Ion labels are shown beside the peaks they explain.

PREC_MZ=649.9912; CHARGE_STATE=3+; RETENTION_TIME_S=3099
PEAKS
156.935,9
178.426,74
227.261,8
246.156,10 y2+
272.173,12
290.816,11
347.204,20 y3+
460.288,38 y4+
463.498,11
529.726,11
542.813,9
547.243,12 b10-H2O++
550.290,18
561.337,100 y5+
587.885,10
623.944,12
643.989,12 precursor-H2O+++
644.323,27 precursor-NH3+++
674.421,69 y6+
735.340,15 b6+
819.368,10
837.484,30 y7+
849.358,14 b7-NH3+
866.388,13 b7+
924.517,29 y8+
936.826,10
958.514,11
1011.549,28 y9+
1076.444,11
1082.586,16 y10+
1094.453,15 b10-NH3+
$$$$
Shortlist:
- QSNNKYMASSYLTLTAR	99%
Mods: none | Chemical formula: C83H134N24O28S | Residues whose order the peaks leave open: Q1-Y6, A16-R17

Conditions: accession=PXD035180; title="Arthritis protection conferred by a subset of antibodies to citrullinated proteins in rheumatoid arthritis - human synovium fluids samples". Sample organism: Homo sapiens. Recorded for this sample: material: synovial fluid, immunoprecipitated; clinical group: rheumatoid arthritis. Proteins were digested with trypsin. The fragmentation method was HCD, and the measurements were made on Orbitrap Fusion Lumos.